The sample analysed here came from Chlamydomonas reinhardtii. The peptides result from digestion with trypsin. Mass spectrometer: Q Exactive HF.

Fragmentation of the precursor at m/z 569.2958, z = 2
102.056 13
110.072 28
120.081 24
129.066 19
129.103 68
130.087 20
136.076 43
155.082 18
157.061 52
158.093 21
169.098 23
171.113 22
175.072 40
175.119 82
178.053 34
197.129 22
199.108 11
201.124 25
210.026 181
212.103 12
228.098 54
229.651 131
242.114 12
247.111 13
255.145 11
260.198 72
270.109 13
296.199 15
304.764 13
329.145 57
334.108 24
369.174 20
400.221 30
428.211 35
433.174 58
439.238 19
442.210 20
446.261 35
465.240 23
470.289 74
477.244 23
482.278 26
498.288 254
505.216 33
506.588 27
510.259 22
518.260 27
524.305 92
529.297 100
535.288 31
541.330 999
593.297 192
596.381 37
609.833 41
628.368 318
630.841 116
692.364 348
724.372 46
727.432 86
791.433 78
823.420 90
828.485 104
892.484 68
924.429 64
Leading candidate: SSATVVM(+15.99)ADIK
Certainty: high
Mods: oxidation on M7; Calculated monoisotopic mass: 1136.5747 Da; Error: +2.0 ppm; Matched intensity: 38%; Bonds covered: 7 of 10; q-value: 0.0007; Protein's organism: Chlamydomonas reinhardtii; Order taken from the database: A8-D9, I10-K11
Peak labels:
129.10	y1-H2O
130.09	y1-NH3
157.06	b2-H2O
175.07	b2
228.10	b3-H2O
260.20	y2
329.15	b4-H2O
334.11	internal-M(+15.99)AD
428.21	b5-H2O
433.17	internal-VM(+15.99)AD
446.26	y4
529.30	y5-CH4SO
593.30	y5
628.37	y6-CH4SO
692.36	y6
727.43	y7-CH4SO
791.43	y7
828.49	y8-CH4SO
892.48	y8